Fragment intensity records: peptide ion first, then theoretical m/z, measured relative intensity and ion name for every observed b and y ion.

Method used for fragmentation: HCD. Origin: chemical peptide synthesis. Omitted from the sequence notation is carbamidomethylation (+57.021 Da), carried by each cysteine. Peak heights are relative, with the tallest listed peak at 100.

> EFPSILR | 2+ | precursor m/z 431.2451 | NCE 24
175.12 [2] = y1, 277.12 [5] = b2,
288.20 [7] = y2, 293.19 [100] = y5++,
366.72 [2] = y6++, 374.17 [1] = b3,
401.29 [5] = y3, 488.32 [15] = y4,
585.37 [52] = y5, 732.44 [1] = y6

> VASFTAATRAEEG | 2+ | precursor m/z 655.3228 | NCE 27
171.11 [66] = b2, 205.08 [12] = y2,
258.14 [40] = b3, 334.12 [3] = y3,
405.16 [3] = y4, 405.21 [5] = b4,
453.22 [5] = y9++, 488.76 [2] = b10++,
506.26 [9] = b5, 526.75 [3] = y10++,
553.29 [6] = b11++, 561.26 [53] = y5,
570.27 [3] = y11++, 577.30 [5] = b6,
605.79 [1] = y12++, 617.81 [6] = b12++,
648.34 [3] = b7, 662.31 [40] = y6,
733.35 [73] = y7, 749.38 [1] = b8,
804.38 [85] = y8, 905.43 [100] = y9,
976.52 [6] = b10, 1052.50 [27] = y10,
1105.56 [17] = b11, 1139.53 [57] = y11,
1210.57 [13] = y12

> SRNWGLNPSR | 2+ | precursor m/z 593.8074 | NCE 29
175.12 [100] = y1, 244.14 [27] = b2,
358.18 [10] = b3, 359.20 [44] = y3,
414.71 [7] = b7++, 473.25 [34] = y4,
544.26 [9] = b4, 550.29 [8] = y9++,
586.33 [7] = y5, 601.28 [8] = b5,
643.35 [68] = y6, 714.37 [34] = b6,
828.41 [100] = b7, 829.43 [71] = y7,
943.47 [100] = y8, 1012.50 [50] = b9

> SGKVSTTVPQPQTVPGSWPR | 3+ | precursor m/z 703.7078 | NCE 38
137.08 [2] = b3++, 145.06 [2] = b2,
175.12 [17] = y1, 272.17 [11] = y2,
273.16 [8] = b3, 350.18 [11] = y6++,
372.22 [18] = b4, 458.25 [3] = y3,
459.26 [5] = b5, 545.28 [5] = y4,
560.30 [5] = b6, 562.80 [3] = y10++,
602.30 [10] = y5, 661.35 [12] = b7,
699.36 [100] = y6, 760.42 [18] = b8,
798.43 [12] = y7, 857.47 [2] = b9,
869.45 [1] = y16++, 899.47 [26] = y8,
985.53 [5] = b10, 1027.53 [5] = y9,
1124.58 [41] = y10, 1349.70 [2] = y12

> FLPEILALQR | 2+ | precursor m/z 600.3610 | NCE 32
175.12 [6] = y1, 261.16 [13] = b2,
300.70 [1] = y5++, 303.18 [5] = y2,
358.21 [1] = b3, 416.26 [13] = y3,
470.28 [100] = y8++, 487.30 [40] = y4,
526.83 [1] = y9++, 600.38 [61] = y5,
713.47 [67] = y6, 842.51 [34] = y7,
939.56 [94] = y8, 1052.65 [1] = y9